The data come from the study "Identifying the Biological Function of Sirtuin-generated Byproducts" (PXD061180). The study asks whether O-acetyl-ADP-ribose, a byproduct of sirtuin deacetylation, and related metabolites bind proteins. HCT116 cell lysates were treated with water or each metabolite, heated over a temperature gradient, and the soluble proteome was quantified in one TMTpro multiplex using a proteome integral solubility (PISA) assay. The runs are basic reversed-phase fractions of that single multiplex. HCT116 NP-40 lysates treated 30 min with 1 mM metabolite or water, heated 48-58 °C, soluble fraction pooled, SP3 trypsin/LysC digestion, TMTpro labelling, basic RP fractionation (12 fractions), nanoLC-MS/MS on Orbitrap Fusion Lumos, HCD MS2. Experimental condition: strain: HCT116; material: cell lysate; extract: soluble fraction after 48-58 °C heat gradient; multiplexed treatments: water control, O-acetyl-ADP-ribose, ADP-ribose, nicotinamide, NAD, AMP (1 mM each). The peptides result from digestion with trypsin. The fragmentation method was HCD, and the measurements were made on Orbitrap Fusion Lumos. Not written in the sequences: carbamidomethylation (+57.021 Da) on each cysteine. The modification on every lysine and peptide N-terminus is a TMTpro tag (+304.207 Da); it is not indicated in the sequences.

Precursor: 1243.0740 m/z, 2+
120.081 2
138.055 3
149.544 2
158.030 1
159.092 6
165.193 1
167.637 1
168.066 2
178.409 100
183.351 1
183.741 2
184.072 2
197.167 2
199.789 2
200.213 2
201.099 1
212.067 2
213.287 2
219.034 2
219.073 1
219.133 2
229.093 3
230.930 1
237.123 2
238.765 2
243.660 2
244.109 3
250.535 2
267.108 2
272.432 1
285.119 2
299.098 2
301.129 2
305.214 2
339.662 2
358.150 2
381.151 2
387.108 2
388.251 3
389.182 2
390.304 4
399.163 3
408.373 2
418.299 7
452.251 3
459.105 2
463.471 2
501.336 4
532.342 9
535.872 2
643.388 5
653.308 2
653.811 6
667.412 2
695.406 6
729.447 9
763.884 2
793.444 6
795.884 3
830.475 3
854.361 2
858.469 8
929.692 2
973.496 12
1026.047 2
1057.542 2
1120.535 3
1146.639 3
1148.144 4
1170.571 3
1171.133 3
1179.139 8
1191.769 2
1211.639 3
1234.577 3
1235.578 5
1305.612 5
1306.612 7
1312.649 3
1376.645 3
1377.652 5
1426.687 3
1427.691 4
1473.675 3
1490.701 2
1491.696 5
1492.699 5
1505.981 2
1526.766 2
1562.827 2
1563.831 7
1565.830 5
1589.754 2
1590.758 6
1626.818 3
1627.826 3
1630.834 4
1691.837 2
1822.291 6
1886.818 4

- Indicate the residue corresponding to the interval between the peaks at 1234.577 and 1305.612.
  That is a gap of 71.035, so it matches alanine (A) (residue mass 71.037).

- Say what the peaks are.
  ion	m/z
imm. F	120.081
imm. W	159.092
y2	237.123
whole tag	305.214
a1	390.304
b1	418.299
b2	532.342
a3	667.412
b3	695.406
a4	830.475
b4	858.469
b5	973.496
b6	1120.535
b7-CH4SO	1170.571
b7	1234.577
b8	1305.612
b8 iso1	1306.612
b9-CH4SO	1312.649
b9	1376.645
b9 iso1	1377.652
b10-CH4SO	1426.687
b10-CH4SO iso1	1427.691
b10-NH3	1473.675
b10	1490.701
b11	1589.754

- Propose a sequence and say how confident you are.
  INYYDM(+15.99)NAANVGWNNSTFA (very high)

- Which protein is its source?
  Macrophage migration inhibitory factor (MIF, P14174), residues 97 to 115.